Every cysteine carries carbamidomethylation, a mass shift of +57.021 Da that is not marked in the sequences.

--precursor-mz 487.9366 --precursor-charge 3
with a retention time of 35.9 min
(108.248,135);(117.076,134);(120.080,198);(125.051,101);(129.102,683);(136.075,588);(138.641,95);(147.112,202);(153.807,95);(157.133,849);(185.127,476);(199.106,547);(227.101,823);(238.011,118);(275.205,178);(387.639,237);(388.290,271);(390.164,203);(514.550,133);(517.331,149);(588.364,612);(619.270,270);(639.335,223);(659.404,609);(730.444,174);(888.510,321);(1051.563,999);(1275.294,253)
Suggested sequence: LAPEYSAAAAELKK (99%)
Molecular formula: C66H108N16O21
Error: +0.3 ppm
Backbone bonds with an ion: 10 of 13
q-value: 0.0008
From protein: Protein disulfide-isomerase (GSPATT00038399001, A0CHN0)
Protein positions: 57-70
Fragment assignments: 129.102 is y1-H2O; 136.075 is immonium Y; 147.112 is y1; 157.133 is a2; 185.127 is b2; 199.106 is PE-CO internal; 227.101 is PE internal; 275.205 is y2; 388.290 is y3; 390.164 is PEY internal; 517.331 is y4; 588.364 is y5; 619.270 is PEYSAA internal; 639.335 is y12++; 659.404 is y6; 730.444 is y7; 888.510 is y9; 1051.563 is y10

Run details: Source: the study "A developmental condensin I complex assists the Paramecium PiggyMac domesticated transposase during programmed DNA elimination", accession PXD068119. The biological material was derived from Paramecium tetraurelia. The study asks how the Paramecium PiggyMac (Pgm) domesticated transposase and its PgmL partners are targeted during programmed DNA elimination. Proximity labelling proteomes of Pgm and PgmL4a revealed condensin I subunits, and immunoprecipitations of a developmental condensin tested its physical links to the cleavage machinery. The enzyme used for digestion was trypsin. Instrument for these spectra: timsTOF Pro 2.